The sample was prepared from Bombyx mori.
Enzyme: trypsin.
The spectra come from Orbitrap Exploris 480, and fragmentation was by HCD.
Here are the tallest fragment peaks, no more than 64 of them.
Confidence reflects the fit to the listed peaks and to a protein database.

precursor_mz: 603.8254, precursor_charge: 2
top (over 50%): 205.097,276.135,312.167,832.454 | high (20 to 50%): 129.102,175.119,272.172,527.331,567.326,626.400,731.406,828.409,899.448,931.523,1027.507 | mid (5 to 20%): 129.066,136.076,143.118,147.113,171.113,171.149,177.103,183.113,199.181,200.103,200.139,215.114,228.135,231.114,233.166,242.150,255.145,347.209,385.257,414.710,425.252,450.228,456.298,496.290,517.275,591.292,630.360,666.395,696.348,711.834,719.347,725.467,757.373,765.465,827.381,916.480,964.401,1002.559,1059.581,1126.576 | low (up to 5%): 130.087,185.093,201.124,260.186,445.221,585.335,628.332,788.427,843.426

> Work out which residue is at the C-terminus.
That is arginine (R).

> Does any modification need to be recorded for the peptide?
No, there is none to report.

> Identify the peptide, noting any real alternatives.
FGAVTTLNIDR
Confidence in the match: 99%

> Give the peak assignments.
175.119 → y(1)
177.103 → a(2)
205.097 → b(2)
228.135 → int GAV
276.135 → b(3)
517.275 → y(4)
630.360 → y(5)
731.406 → y(6)
832.454 → y(7)
931.523 → y(8)
1002.559 → y(9)
1059.581 → y(10)

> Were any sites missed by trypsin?
None.

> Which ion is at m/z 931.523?
m/z 931.523 is identified as y(8), representing the last 8 residues (VTTLNIDR), charge 1+.

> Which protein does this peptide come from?
3-hydroxypropionyl-coenzyme A dehydratase (101740084, A0A8R2AF55), residues 52 to 62.